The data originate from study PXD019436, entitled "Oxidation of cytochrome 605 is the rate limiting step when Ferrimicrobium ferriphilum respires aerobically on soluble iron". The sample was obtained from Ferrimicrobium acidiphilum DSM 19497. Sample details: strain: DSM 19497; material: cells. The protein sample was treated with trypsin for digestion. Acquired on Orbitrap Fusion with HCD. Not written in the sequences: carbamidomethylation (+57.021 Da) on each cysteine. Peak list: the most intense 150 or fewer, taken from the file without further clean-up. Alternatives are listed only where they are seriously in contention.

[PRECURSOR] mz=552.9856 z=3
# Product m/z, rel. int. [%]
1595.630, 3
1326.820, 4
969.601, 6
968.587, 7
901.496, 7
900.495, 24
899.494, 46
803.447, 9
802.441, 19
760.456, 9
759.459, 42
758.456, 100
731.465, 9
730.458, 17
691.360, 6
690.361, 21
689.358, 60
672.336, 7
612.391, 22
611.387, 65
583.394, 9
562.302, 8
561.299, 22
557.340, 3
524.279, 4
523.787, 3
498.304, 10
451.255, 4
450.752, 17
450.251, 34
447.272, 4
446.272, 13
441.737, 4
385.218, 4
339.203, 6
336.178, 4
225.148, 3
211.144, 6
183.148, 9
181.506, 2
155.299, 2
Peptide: RVELLFPLQDSALR
Confidence in the match: 99%
Calculated mass: 1655.9359 Da | Precursor error: -0.6 ppm | Explained intensity: 96% | Cleavages seen: 8 of 13 | Protein: Polyphosphate kinase (ppk, A0A0D8FYC9) | Protein positions: 632-645 | Species: Ferrimicrobium acidiphilum | Observed mass: 1655.935 Da
Annotation: int(PL-CO) = 183.15, int(PL) = 211.14, y6-H2O^2 = 336.18, int(PLQ) = 339.20, b3 = 385.22, y8-NH3^2 = 441.74, y4 = 446.27, y4+i = 447.27, y8^2 = 450.25, y8^2+i = 450.75, y8^2+2i = 451.26, b4 = 498.30, y9^2 = 523.79, y5 = 561.30, y5+i = 562.30, a5 = 583.39, b5 = 611.39, b5+i = 612.39, y6-NH3 = 672.34, y6 = 689.36, y6+i = 690.36, y6+2i = 691.36, a6 = 730.46, a6+i = 731.47, b6 = 758.46, b6+i = 759.46, b6+2i = 760.46, y7 = 802.44, y7+i = 803.45, y8 = 899.49, y8+i = 900.50, y8+2i = 901.50, b8 = 968.59